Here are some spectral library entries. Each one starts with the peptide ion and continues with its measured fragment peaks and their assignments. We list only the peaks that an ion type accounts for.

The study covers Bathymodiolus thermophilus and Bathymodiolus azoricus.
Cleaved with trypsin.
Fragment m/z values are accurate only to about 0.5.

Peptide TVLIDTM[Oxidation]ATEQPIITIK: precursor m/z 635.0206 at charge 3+
201.1 [13] = b2
314.4 [9] = b3
342.9 [13] = y6++
361.4 [17] = y3
427.5 [6] = b4
472.9 [16] = b9-H2O++
474.5 [8] = y4
481.9 [7] = b9++
537.5 [27] = b10-H2O++
546.4 [11] = b10++
684.6 [61] = y6
685.6 [13] = y6 iso1
715.7 [10] = b13++
772.4 [22] = b14++ or b7-H2O
795.6 [17] = y14++
812.6 [23] = y7
843.2 [72] = y15-H2O++
852.2 [100] = y15++
861.4 [9] = b8
870.2 [20] = b16-H2O++
941.7 [11] = y8
1219.7 [9] = b11
Estimated confidence: firm, 99%

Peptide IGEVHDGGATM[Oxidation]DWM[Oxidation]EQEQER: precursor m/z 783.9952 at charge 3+
304.2 [12] = y2
432.2 [24] = y3
483.3 [13] = y7++
536.2 [17] = b5
561.2 [46] = y4
562.3 [18] = y4 iso1
576.3 [31] = y8++
600.5 [45] = b12++
633.8 [13] = y9++
651.2 [15] = b6
684.4 [22] = b13-H2O++ or y17+++
689.4 [38] = y5
690.5 [15] = y5 iso1
693.6 [46] = b13++
707.4 [25] = y10++
757.6 [81] = y11++
766.9 [84] = b14++
800.3 [12] = y6-H2O
818.3 [91] = y6
819.4 [29] = y6 iso1
831.5 [60] = b15++
836.5 [23] = b9
850.3 [13] = y14++
895.6 [50] = b16++
908.1 [14] = y15++
937.5 [11] = b10
959.8 [19] = b17++
965.3 [100] = y7
966.5 [44] = y7 iso1
1015.1 [13] = b18-H2O++
1024.0 [39] = b18++
1079.6 [16] = b19-H2O++
1084.5 [21] = b11
1088.7 [41] = b19++
1119.0 [19] = y19++
1199.5 [33] = b12
1200.5 [18] = b12 iso1
1266.5 [13] = y9
Estimated confidence: firm, 99%

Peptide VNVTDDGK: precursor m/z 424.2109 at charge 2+
197.0 [9] = b2-NH3
214.1 [38] = b2
285.3 [2] = a3
295.3 [2] = b3-H2O
313.4 [23] = b3
396.4 [4] = b4-H2O
415.5 [100] = p-H2O++
434.4 [12] = y4
529.5 [2] = b5
535.3 [34] = y5
536.2 [14] = y5 iso1
634.4 [82] = y6
635.4 [11] = y6 iso1
731.4 [2] = y7-NH3
Estimated confidence: firm, 99%

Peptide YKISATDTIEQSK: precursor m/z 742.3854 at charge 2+
292.2 [30] = b2
405.3 [25] = b3
406.3 [8] = b3 iso1
563.3 [17] = b5
661.1 [18] = y12++
664.4 [10] = b6
705.3 [21] = y6
706.3 [12] = y6 iso1
733.4 [33] = p-H2O++
779.4 [20] = b7
780.5 [9] = b7 iso1
820.5 [17] = y7
921.4 [48] = y8
922.4 [31] = y8 iso1
992.5 [28] = y9
1079.5 [90] = y10
1080.5 [44] = y10 iso1
1174.6 [10] = y11-H2O
1192.6 [100] = y11
1193.7 [65] = y11 iso1
1250.6 [8] = b11
Estimated confidence: firm, 99%

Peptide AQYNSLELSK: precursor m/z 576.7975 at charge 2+
183.0 [7] = b2-NH3
200.1 [16] = b2
217.2 [2] = y2-NH3
234.2 [4] = y2
347.3 [9] = y3
363.3 [5] = b3
476.3 [8] = y4
477.3 [8] = b4 or y8++
541.3 [7] = y9++
567.5 [27] = p-H2O++
589.4 [4] = y5
676.4 [9] = y6
789.5 [3] = b7-NH3
790.4 [22] = y7
791.5 [6] = y7 iso1
806.4 [4] = b7
902.5 [2] = b8-NH3
919.5 [4] = b8
936.5 [5] = y8-NH3
953.5 [100] = y8
954.5 [36] = y8 iso1
1006.5 [3] = b9
Estimated confidence: firm, 99%